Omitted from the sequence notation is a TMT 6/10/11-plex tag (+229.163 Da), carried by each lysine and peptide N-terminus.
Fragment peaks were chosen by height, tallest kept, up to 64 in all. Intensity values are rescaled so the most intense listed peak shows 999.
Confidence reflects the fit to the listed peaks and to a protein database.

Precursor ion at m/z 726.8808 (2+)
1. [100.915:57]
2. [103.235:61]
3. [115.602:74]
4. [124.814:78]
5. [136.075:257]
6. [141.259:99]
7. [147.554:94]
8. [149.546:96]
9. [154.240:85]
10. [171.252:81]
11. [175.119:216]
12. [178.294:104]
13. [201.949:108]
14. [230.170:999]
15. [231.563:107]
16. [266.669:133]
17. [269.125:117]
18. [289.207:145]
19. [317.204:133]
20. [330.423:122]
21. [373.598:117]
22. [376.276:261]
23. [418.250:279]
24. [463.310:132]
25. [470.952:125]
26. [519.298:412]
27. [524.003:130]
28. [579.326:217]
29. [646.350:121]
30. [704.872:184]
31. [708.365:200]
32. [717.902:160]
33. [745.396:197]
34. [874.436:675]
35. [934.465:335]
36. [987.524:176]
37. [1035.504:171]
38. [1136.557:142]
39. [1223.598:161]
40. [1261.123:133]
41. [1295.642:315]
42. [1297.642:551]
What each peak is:
y1: 175.119
y4: 579.326
y5: 708.365
y7: 934.465
y8: 1035.504
y9: 1136.557
b1: 317.204
b2: 418.250
b3: 519.298
b5: 745.396
b6: 874.436
b7: 987.524
a1: 289.207
Imm-Y: 136.075
cleaved tag: 230.170
Putative peptide: STTPEELYQR [secure]
Modified residues: only the fixed ones | Precursor mass error: +0.8 ppm | Neutral mass: 1451.747 Da

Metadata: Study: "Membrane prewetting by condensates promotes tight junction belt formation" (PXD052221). The sample was taken from Canis lupus familiaris. Recorded for this sample: strain: MDCK-II. Peptides were generated by digestion with trypsin. Spectra from Orbitrap Fusion Lumos.